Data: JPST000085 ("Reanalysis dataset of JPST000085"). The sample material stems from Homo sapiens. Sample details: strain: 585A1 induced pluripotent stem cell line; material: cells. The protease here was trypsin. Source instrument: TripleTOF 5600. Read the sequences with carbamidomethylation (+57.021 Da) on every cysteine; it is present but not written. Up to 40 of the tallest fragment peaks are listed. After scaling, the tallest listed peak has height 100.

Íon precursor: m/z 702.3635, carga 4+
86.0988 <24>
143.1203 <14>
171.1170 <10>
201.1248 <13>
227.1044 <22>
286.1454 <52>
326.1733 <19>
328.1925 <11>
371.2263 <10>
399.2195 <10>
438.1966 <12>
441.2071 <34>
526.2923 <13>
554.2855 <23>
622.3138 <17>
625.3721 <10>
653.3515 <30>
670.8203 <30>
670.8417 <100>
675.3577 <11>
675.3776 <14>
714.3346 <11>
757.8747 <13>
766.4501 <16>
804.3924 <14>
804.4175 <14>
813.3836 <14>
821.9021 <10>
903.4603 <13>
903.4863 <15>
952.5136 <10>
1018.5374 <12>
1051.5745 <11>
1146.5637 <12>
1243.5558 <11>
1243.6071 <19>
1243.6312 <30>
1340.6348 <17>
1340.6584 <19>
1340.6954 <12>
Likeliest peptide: GLDIPEVDLVIQSSPPQDVESYIHR
Match probability: 99%
Also possible: none close
Mods: none; Molecular formula: C124H196N32O42; Theoretical neutral mass: 2805.4185 Da; Error: +2.3 ppm; Share of listed intensity explained: 62%; Backbone bonds with an ion: 13 of 24; Neutral mass: 2805.425 Da; Residues whose order the peaks leave open: G1-L2, P5-L9, Q17-D18, S21-R25
Annotated peaks: y11++ (670.8417), b3 (286.1454), int(PEVDLV) (653.3515), imm. L/I (86.0988), int(PEVDL) (554.2855), int(PE) (227.1044), y10 (1243.6071), y11 (1340.6584), int(DIP) (326.1733), y10++ (622.3138), a2 (143.1203), y6 (804.3924), y14-NH3++ (813.3836), y7 (903.4603), y13++ (757.8747), y9 (1146.5637), b10 (1051.5745), y5 (675.3577), b9 (952.5136), b2 (171.1170), y14++ (821.9021), b4 (399.2195)